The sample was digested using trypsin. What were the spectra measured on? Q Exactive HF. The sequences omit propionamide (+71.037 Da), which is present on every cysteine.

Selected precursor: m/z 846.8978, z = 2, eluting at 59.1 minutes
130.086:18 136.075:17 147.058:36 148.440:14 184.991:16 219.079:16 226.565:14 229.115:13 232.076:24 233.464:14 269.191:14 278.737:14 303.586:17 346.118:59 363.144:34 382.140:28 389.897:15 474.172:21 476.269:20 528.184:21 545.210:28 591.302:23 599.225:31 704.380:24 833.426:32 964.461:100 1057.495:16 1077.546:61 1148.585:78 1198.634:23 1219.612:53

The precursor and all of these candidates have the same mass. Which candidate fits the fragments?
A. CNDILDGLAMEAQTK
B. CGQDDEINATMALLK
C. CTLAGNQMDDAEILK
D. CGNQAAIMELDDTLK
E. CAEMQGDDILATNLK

Candidate D.

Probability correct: 99%
Marked peaks:
964.461 y8+
1148.585 y10+
1077.546 y9+
346.118 b3+
1219.612 y11+
147.058 a1+
833.426 y7+
599.225 b6-NH3+
545.210 b5+
704.380 y6+
232.076 b2+
591.302 y5+
474.172 b4+
528.184 b5-NH3+
476.269 y4+
130.086 y1-NH3+